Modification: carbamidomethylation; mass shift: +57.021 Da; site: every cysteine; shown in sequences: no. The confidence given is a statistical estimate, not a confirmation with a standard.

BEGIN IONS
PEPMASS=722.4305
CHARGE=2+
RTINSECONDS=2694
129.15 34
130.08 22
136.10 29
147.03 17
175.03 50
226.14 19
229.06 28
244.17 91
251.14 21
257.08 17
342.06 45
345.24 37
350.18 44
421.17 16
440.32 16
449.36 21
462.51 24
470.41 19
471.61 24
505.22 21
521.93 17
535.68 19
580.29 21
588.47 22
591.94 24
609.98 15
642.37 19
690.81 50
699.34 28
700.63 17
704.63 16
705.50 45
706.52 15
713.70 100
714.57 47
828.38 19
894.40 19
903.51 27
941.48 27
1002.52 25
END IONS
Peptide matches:
- NFRKPLIVMTPK (fairly high, 90%)
Modifications: none
Calculated monoisotopic mass: 1442.8432 Da
Error: +2.3 ppm
Backbone bonds with an ion: 3 of 11
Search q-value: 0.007
Interpreted peaks: 147.03 y1, 244.17 y2, 345.24 y3, 129.15 y1-18, 226.14 y2-18, 591.94 y10^2 or b10-18^2, 713.70 parent-18^2

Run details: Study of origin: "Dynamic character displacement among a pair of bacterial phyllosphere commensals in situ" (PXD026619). The study covers Rhizobium sp. Leaf68 and Sphingomonas sp. Leaf257. Digestion: trypsin. Recorded with HCD fragmentation (instrument: Orbitrap Fusion). Fragment m/z values are accurate only to about 0.5.